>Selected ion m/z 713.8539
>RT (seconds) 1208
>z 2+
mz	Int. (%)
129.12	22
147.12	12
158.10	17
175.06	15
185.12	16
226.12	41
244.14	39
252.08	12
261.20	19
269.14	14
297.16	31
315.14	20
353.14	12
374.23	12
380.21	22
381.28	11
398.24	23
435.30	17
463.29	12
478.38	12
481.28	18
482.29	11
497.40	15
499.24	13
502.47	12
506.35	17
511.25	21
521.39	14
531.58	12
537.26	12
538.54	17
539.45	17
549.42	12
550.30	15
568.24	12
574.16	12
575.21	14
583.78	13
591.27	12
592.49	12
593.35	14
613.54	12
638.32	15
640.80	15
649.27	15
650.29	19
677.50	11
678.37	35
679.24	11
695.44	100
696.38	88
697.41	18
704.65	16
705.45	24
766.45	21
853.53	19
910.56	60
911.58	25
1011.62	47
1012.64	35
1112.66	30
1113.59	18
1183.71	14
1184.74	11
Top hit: ENATTGSAPSHLNK
Confidence: 0.99
Alternative assignments: nothing close
Modified residues: none
Chemical formula: C58H95N19O23
Backbone bonds with an ion: 11 of 13
Species: Trypanosoma brucei
Neutral mass: 1425.693 Da
Stretches of unproven order: E1-N2, P9-S10
Assigned peaks:
y1-H2O 129.12
y1 147.12
b2-H2O 226.12
b2 244.14
y2 261.20
b3-H2O 297.16
b3 315.14
y3 374.23
b4-H2O 398.24
b5-H2O 499.24
y10 2+ 506.35
y4 511.25
b6 574.16
y12 2+ 592.49
y6-NH3 678.37
y6-NH3 isotope 679.24
y6 695.44
y7 766.45
y8 853.53
y9 910.56
y9 isotope 911.58
y10 1011.62
y10 isotope 1012.64
y11 1112.66
y11 isotope 1113.59
y12 1183.71
y12 isotope 1184.74

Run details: The specimen is from Trypanosoma brucei. Sample conditions: strain: procyclic form 29-13; material: mitochondrial extract; extract: streptavidin pulldown of biotinylated proteins; genotype: RESC8-TurboID, RESC14 RNAi. Proteins were cut into peptides with trypsin. Fragmentation was carried out by HCD, with Orbitrap Fusion Lumos as the instrument. MS2 resolution: low (0.5 m/z tolerance).